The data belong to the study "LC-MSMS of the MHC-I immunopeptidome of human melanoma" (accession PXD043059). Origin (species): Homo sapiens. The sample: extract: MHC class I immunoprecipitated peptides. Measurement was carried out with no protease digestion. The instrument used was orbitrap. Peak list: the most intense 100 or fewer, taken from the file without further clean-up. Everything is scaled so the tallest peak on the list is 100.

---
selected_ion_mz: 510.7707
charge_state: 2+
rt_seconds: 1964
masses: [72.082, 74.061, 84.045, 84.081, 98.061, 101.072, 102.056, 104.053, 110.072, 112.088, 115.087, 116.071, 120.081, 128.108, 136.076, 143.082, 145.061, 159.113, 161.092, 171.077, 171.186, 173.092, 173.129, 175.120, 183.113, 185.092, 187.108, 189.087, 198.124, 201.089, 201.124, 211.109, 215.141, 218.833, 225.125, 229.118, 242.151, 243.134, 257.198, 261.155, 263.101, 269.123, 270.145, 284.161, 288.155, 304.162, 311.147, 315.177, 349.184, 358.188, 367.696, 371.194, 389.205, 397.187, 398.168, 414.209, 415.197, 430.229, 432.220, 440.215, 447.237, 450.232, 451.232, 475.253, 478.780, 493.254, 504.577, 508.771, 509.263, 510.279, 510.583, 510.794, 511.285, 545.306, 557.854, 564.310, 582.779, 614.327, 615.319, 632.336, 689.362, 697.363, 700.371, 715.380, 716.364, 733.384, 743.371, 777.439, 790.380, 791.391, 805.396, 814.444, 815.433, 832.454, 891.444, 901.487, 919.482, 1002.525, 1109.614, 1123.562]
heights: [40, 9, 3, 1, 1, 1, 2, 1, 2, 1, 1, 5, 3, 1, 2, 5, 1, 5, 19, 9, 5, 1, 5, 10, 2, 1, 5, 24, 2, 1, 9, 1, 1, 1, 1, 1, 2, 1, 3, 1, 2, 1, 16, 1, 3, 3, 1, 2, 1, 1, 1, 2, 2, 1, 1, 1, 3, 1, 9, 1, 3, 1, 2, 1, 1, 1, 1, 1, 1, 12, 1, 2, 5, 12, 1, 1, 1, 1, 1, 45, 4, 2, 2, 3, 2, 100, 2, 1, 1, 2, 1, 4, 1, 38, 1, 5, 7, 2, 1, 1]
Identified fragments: y1 = 175.120, y2 = 304.162, y3 = 432.220, y4 = 545.306, y5 = 632.336, y6 = 733.384, y7 = 832.454, y8 = 919.482, b2 = 189.087, b3 = 288.155, b4 = 389.205, y3-H2O = 414.209, y3-NH3 = 415.197, y5-H2O = 614.327, y6-H2O = 715.380, y6-NH3 = 716.364, y6-H2O++ = 358.188, y7-H2O = 814.444, y7-NH3 = 815.433, b2-H2O = 171.077, b3-H2O = 270.145, b4-H2O = 371.194, a1 = 74.061, a2 = 161.092, internal SV-CO = 159.113, internal VT-CO = 173.129, internal VT-H2O = 183.113, internal SV = 187.108, internal VT = 201.124, internal IQ = 242.151, internal TSIQ = 430.229, Imm-V = 72.082, Imm-E-H2O = 84.045, Imm-Q = 101.072, Imm-E = 102.056, Imm-R-NH3 = 112.088
Peptide: TSVTSIQER
Estimated confidence: 0.99
Next best: none
Calculated mass: 1019.5247 Da
Precursor mass error: +2.1 ppm
Explained intensity: 79%
Bonds covered: 8 of 8
From protein: Kinesin-like protein KIF1B (KIF1B, O60333)
Location: 455-463
Observed mass: 1019.527 Da
Order not shown by the fragments: none